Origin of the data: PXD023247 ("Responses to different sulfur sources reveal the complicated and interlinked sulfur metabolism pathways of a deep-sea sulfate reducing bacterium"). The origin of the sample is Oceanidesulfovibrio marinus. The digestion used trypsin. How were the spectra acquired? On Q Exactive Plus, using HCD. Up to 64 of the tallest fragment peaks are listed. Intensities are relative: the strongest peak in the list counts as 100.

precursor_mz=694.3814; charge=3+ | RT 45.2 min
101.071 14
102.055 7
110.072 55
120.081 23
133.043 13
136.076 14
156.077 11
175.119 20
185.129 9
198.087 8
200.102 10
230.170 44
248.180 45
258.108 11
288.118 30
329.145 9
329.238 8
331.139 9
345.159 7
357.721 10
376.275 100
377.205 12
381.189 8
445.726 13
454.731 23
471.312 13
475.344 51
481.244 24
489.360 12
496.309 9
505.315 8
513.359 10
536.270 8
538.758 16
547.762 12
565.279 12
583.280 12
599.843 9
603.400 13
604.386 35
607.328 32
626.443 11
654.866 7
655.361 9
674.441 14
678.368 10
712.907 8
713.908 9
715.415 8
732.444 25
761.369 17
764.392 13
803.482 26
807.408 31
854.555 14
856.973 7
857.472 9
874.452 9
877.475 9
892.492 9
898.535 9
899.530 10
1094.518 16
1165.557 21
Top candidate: (+229.16)-GYDLETADALAQEVK(+229.16)
Assignment confidence: 99%
Elemental formula: C86[13C]8H151N19[15N]2O31
Calculated monoisotopic mass: 2080.1094 Da
Precursor mass error: +6.2 ppm
Share of listed intensity explained: 44%
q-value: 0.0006
Precursor neutral mass: 2080.122 Da
Marked peaks: [(101.071, "Imm-Q"), (102.055, "Imm-E"), (136.076, "Imm-Y"), (230.170, "whole tag"), (258.108, "internal-ADA"), (288.118, "internal-TAD"), (329.145, "internal-AQE"), (357.721, "y4-H2O(2+)"), (376.275, "y1"), (475.344, "y2"), (565.279, "b3"), (604.386, "y3"), (678.368, "b4"), (715.415, "y4-NH3"), (732.444, "y4"), (803.482, "y5"), (807.408, "b5"), (899.530, "y6-NH3"), (1094.518, "b8"), (1165.557, "b9")]
Probable second peptide in the scan: (+229.16)-M(+15.99)PADTLQC(+57.02)ALVQAEVSHANIK(+229.16)/4 at m/z 693.37, with y2 489.360, y3 603.400, y4 674.441, b5 761.369, b6 874.452, y6 898.535